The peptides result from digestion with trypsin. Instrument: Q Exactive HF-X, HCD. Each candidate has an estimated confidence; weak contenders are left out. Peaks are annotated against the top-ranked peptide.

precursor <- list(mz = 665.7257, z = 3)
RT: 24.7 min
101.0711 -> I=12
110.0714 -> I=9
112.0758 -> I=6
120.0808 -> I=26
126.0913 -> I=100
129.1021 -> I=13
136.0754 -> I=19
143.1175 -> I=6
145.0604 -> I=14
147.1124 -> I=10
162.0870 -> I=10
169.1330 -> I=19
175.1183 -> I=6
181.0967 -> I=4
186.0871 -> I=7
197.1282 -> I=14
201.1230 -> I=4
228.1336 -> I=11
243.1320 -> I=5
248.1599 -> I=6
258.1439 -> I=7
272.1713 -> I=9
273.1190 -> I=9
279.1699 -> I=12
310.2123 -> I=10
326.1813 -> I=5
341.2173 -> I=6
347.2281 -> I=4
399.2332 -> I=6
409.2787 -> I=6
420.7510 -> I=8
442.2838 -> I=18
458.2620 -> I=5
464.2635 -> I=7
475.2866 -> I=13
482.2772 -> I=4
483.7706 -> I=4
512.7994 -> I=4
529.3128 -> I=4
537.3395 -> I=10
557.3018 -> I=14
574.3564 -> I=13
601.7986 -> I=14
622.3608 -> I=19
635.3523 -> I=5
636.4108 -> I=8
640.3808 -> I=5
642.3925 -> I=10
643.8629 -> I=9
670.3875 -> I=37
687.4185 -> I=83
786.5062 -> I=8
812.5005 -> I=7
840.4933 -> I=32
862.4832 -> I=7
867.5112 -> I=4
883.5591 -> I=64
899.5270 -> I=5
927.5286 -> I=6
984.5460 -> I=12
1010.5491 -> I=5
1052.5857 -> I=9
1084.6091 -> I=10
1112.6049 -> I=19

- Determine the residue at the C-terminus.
  K, that is, lysine.

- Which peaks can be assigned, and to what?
  147.1124 y1 +K | 248.1599 y2 +T | 347.2281 y3 +V | 475.2866 y4 +Q | 574.3564 y5 +V | 786.5062 y7 +VL | 883.5591 y8 +P | 442.2838 y8++ | 399.2332 b3 +RIE | 557.3018 b5 +SA | 670.3875 b6 +L | 840.4933 b7 +K[+42.0106] | 420.7510 b7++ | 927.5286 b8 +S | 464.2635 b8++ | 984.5460 b9 +G | 1112.6049 b10 +Q | 129.1021 y1-H2O | 458.2620 y4-NH3 | 279.1699 y5-NH3++ | 483.7706 b9-H2O++ | 642.3925 a6 | 812.5005 a7 | 899.5270 a8 | 1084.6091 a10 | 273.1190 internal SGQ | 310.2123 internal PVL | 341.2173 internal LVQ | 409.2787 internal PVLV | 537.3395 internal PVLVQ | 636.4108 internal PVLVQV | 101.0711 Imm-Q | 126.0913 Imm-K(ac)-NH3 | 143.1175 Imm-K(ac)

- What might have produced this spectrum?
  RIESALK[+42.0106]SGQPVLVQVTK, probability 0.99

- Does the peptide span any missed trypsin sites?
  Cleavage was missed after R1, for a total of 1.

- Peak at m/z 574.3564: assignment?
  The ion at m/z 574.3564 is y5, corresponding to the last 5 residues (VQVTK), charge 1+.

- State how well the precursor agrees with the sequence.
  The calculated m/z equals 665.7248; accordingly, the error equals +1.4 ppm.

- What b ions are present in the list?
  b3, b5, b6, b7, b8, b9 and b10.